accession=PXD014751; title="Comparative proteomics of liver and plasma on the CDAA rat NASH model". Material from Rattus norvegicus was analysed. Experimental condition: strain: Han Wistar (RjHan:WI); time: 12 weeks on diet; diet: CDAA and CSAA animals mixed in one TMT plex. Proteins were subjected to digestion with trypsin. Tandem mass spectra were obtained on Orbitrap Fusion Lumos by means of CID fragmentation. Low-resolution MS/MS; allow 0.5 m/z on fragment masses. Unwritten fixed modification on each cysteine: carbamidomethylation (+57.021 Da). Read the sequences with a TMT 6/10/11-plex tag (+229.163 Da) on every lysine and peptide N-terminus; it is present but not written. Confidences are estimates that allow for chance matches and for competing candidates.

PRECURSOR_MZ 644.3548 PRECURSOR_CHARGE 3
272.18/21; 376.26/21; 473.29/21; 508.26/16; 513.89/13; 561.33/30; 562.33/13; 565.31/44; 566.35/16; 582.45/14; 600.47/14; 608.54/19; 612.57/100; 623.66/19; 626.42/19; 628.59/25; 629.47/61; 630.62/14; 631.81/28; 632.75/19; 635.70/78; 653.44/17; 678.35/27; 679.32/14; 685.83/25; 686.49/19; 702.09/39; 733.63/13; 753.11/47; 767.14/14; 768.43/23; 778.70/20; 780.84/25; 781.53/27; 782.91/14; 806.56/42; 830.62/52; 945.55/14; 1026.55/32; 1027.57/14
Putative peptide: LPNVDEEVQIGHVPR
Certainty: confident
PTMs: only the fixed ones | Molecular formula: C82[13C]4H140N23[15N]O26 | Error: -2.6 ppm | Intensity explained: 34% | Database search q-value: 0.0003 | Peptide ends: one end was not made by the enzyme
Peak labels:
272.18	y2
508.26	y4
513.89	b7++
565.31	y5
566.35	y5 isotope
582.45	y10++
653.44	b4
678.35	y6
679.32	y6 isotope
768.43	b5
780.84	b12++
806.56	y7
830.62	b13++
1026.55	b7
1027.57	b7 isotope